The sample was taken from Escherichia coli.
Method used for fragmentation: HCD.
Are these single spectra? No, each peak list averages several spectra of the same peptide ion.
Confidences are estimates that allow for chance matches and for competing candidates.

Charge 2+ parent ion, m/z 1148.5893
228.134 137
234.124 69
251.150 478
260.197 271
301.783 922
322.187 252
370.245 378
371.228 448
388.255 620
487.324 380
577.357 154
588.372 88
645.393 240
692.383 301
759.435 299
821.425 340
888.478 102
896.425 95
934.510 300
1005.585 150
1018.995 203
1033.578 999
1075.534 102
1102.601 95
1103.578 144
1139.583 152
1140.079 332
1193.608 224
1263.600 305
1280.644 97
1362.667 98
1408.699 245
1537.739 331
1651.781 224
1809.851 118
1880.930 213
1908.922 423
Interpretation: LHAVRDELVC(cam)SQENGTVQIK
Confidence: almost certain
Calculated mass: 2295.1641 Da | Matched intensity: 89% | Backbone bonds with an ion: 17 of 19 | Protein: Exoribonuclease 2 (rnb, P30850) | Taxon: Escherichia coli
Peak identities: 260.197 y2, 388.255 y3, 487.324 y4, 588.372 y5, 645.393 y6, 759.435 y7, 888.478 y8, 1103.578 y10, 1263.600 y11, 1362.667 y12, 251.150 b2, 322.187 b3, 577.357 b5, 692.383 b6, 821.425 b7, 934.510 b8, 1033.578 b9, 1193.608 b10, 1280.644 b11, 1408.699 b12, 1537.739 b13, 1651.781 b14, 1809.851 b16, 1908.922 b17, 1018.995 b18++, 1075.534 b19++, 370.245 y3-H2O, 371.228 y3-NH3, 896.425 b16-H2O++, 1005.585 a9, 1880.930 a17, 1139.583 precursor-H2O++, 1140.079 precursor-NH3++, 228.134 int. VQ